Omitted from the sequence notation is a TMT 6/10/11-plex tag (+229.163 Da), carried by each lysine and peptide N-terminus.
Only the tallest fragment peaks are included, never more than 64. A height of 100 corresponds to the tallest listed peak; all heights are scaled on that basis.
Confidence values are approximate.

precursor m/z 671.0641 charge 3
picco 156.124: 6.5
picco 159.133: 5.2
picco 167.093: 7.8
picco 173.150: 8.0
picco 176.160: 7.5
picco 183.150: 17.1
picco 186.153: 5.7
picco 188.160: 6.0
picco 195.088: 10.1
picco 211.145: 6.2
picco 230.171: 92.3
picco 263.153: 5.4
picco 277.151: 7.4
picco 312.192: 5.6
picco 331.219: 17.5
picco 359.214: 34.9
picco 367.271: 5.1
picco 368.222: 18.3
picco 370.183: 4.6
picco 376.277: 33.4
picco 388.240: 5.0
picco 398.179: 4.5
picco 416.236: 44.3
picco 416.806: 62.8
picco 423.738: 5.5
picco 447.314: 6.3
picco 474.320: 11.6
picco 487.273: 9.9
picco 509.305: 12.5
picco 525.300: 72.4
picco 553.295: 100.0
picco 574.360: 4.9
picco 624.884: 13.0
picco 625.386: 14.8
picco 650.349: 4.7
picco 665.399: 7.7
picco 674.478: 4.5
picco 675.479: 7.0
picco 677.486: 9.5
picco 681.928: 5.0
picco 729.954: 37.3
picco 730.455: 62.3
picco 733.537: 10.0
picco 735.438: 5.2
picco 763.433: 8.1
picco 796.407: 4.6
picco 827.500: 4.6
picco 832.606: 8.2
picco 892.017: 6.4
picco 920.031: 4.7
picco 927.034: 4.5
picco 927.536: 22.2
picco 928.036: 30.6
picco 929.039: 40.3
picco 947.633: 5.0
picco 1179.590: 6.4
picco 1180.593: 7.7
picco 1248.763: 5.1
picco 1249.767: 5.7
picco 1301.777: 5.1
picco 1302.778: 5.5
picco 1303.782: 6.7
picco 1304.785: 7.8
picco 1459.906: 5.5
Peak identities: y1 376.277, y2 733.537, y2(2+) 367.271, y3 832.606, y3(2+) 416.806, y4 947.633, y4(2+) 474.320, y6(2+) 574.360, y7 1248.763, y7(2+) 624.884, y9(2+) 729.954, b1 359.214, b2 416.236, b3 553.295, b3(2+) 277.151, b4 650.349, b5 763.433, b9 1179.590, b6-H2O(2+) 423.738, a1 331.219, a2 388.240, a3 525.300, a5 735.438, int GH-CO 167.093, int PI-CO 183.150, int GH 195.088, int PI 211.145, int PIT 312.192, cleaved tag 230.171, y7(2+) 13C 625.386, y9(2+) 13C 730.455, b9 13C 1180.593, y7 13C 1249.767
Top candidate: EGHPITAEDVKK
Probability: 0.99
Formula: C81[13C]12H154N19[15N]3O26
Calculated monoisotopic mass: 2010.1718 Da
Error: -0.7 ppm
Bond coverage: 10 of 11
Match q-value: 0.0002
Neutral mass: 2010.170 Da
Residues whose order the peaks leave open: A7-E8

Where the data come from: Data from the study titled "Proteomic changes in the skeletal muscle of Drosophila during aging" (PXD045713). Source species: Drosophila melanogaster. The sample: run type: fraction series; strain: w1118; material: thorax (skeletal muscle), male; mixed conditions: age 1 week and 8 weeks; fraction: 9. Protease for the digest: trypsin. Mass spectrometer: Orbitrap Fusion. Fragmentation method: HCD.